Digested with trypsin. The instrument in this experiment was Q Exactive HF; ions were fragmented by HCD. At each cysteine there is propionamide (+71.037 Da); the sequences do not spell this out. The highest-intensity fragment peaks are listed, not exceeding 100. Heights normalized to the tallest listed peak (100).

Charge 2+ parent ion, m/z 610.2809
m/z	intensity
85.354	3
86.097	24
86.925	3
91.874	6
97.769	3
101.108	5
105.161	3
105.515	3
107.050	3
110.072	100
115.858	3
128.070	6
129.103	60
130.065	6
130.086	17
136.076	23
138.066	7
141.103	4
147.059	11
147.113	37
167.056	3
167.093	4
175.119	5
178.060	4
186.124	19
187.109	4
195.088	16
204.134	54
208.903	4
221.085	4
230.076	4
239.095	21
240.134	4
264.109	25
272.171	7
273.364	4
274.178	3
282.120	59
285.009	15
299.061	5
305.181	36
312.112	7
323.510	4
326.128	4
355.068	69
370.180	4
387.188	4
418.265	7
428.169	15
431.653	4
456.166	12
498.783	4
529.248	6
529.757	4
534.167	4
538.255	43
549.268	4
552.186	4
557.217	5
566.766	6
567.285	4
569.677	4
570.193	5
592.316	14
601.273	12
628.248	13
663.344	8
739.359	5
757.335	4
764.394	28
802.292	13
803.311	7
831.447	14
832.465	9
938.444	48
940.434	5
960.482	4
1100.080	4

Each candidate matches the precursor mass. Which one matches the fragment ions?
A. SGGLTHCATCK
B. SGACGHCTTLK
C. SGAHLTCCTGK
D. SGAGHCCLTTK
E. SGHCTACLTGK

E. b and y ions matched: 3 for A, 3 for B, 6 for C, 3 for D and 15 for E.

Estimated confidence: 99%
Explained peaks:
ion	m/z
y1	147.11
y2	204.13
y3	305.18
y4	418.27
y5	592.32
y6	663.34
y7	764.39
y8	938.44
y9(2+)	538.26
y10(2+)	566.77
b3	282.12
b4	456.17
b5	557.22
b6	628.25
b7	802.29
y1-H2O	129.10
y1-NH3	130.09
y2-H2O	186.12
y2-NH3	187.11
y9-H2O(2+)	529.25
b3-H2O	264.11
a4	428.17
p-H2O(2+)	601.27
int. GH-CO	167.09
int. GH	195.09
int. HC	312.11
Imm-L/I	86.10
Imm-K	101.11
Imm-H	110.07